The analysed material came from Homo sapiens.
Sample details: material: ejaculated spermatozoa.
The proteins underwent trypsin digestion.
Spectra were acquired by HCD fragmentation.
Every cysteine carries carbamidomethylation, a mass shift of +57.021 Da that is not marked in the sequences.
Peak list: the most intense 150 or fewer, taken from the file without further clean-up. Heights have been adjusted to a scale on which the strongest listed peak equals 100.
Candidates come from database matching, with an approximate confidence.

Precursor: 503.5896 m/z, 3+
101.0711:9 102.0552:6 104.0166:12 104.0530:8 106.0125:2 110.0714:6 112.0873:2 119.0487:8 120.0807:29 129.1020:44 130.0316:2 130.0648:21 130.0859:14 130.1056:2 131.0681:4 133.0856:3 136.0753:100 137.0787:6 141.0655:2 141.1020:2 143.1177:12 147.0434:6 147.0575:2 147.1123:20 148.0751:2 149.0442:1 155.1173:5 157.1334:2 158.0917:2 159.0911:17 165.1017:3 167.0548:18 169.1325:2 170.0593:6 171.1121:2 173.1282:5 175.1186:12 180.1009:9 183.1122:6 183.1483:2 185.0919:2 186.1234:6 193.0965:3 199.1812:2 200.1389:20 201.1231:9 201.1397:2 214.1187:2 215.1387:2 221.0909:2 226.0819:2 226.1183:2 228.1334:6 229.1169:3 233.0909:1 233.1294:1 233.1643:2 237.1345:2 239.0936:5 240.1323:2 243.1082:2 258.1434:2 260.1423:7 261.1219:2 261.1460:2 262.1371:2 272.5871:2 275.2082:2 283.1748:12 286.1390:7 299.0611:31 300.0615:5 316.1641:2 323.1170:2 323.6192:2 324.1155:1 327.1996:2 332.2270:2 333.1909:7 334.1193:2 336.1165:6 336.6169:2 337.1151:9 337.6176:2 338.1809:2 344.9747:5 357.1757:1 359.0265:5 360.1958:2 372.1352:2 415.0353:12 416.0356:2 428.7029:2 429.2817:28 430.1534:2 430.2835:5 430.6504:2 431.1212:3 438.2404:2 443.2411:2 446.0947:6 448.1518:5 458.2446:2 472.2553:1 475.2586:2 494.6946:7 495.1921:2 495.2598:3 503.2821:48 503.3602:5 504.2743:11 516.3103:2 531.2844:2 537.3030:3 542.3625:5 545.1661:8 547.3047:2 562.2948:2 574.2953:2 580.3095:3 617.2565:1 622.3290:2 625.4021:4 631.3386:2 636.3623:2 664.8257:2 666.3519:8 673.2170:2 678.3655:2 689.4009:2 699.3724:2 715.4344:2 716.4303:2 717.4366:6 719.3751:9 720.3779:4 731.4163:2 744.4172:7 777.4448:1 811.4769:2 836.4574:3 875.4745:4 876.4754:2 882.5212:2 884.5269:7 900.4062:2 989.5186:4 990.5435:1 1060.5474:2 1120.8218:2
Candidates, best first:
* YGDLANWM[Oxidation]IPGKK (99%)
Molecular formula: C69H105N17O19S
Calculated monoisotopic mass: 1507.7493 Da
Precursor mass error: -1.6 ppm
Intensity explained: 34%
Bond coverage: 11 of 12
Source protein: Succinyl-CoA:3-ketoacid coenzyme A transferase 2, mitochondrial (OXCT2, Q9BYC2)
Position in protein: 404-416
Species: Homo sapiens
Order not shown by the fragments: Y1-G2
Assignments: 147.11 y1, 275.21 y2, 332.23 y3, 429.28 y4, 542.36 y5, 689.40 y6, 875.47 y7, 438.24 y7++, 989.52 y8, 495.26 y8++, 1060.55 y9, 221.09 b2, 336.12 b3, 129.10 y1-H2O, 130.09 y1-NH3, 625.40 y6-CH4SO, 811.48 y7-CH4SO, 664.83 y12-NH3++, 617.26 b6-NH3, 193.10 a2, 283.17 internal PGK, 286.14 internal GDL, 357.18 internal GDLA, 104.05 Imm-M, 136.08 Imm-Y, 159.09 Imm-W, 137.08 Imm-Y isotope, 430.28 y4 isotope, 876.48 y7 isotope